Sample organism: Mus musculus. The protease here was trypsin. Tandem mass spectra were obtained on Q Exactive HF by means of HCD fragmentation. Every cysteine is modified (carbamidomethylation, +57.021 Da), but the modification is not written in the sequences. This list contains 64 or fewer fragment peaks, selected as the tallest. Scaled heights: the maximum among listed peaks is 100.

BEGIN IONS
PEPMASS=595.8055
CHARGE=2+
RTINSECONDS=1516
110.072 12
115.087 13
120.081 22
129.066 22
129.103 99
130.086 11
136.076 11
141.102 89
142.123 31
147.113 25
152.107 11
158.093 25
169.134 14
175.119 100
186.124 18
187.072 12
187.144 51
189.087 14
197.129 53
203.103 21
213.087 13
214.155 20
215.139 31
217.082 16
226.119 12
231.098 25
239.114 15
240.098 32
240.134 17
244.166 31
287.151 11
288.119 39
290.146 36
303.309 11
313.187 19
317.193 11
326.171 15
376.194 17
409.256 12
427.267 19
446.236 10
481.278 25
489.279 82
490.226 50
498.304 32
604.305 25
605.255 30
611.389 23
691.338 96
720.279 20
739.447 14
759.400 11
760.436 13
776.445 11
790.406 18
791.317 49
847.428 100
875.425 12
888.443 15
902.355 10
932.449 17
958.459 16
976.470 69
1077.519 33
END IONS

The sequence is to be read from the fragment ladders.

Precursor at m/z 595.8055 and 2+, hence neutral mass 1189.596 Da.

Here is the y series, read from the C-terminus and starting from water plus a proton (19.018):
y1 175.119: +156.101 = R
y3 376.194: +201.075 = a gap (could be N + S, in either order)
y4 489.279: +113.085 = L/I
y5 604.305: +115.026 = D
y6 691.338: +87.033 = S
y7 790.406: +99.068 = V
y8 847.428: +57.022 = G
y9 976.470: +129.042 = E
y10 1077.519: +101.049 = T
Final y -> MH+: 113.08 = L/I

From these steps alone: LTEGVSDL<201.075>R. Mass does not tell L from I, so L stands for either.

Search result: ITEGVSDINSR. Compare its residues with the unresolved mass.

201.075 Da is NS, whose residues add up to 201.075.
The peptide's calculated mass is 1189.594 Da.

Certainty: very strong, 99%
Labelled peaks: 158.093 [y_1-NH3+], 175.119 [y_1+], 187.144 [a_2+], 197.129 [b_2-H2O+], 215.139 [b_2+], 288.119 [TEG internal], 326.171 [b_3-H2O+], 376.194 [y_3+], 489.279 [y_4+], 604.305 [y_5+], 691.338 [y_6+], 790.406 [y_7+], 847.428 [y_8+], 958.459 [y_9-H2O+], 976.470 [y_9+], 1077.519 [y_10+]